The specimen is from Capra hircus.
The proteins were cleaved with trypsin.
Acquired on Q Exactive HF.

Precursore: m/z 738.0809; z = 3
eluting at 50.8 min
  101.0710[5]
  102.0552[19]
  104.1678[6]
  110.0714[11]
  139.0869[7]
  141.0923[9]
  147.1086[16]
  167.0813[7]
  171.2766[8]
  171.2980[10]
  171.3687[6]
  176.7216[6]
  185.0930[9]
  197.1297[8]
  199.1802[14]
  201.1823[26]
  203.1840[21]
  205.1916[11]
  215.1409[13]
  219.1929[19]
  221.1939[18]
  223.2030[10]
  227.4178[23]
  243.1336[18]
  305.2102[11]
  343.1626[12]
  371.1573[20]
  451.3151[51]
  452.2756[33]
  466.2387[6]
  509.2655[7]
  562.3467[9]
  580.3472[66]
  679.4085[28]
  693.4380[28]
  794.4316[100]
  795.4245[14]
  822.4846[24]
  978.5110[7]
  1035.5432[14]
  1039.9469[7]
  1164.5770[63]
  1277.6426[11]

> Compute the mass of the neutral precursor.
2211.221 Da. Working: subtract the proton mass 1.00728 from the m/z, then multiply by 3.

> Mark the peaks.
101.07 (Q immonium), 102.06 (E immonium), 167.08 (PS-H2O internal), 185.09 (PS internal), 243.13 (EI internal), 305.21 (whole tag), 451.32 (y1), 452.28 (b1), 562.35 (y2-H2O), 580.35 (b2), 679.41 (b3), 693.44 (y3), 794.43 (b4), 822.48 (y4), 978.51 (b6), 1035.54 (b7), 1164.58 (b8), 1277.64 (b9)

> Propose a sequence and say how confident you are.
[+304.2054]-FQVDPSGEIIELEK[+304.2054], 0.99

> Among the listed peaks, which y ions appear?
y1, y3 and y4.

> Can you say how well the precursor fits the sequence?
Calculated m/z 738.0822 implies an error of -1.8 ppm.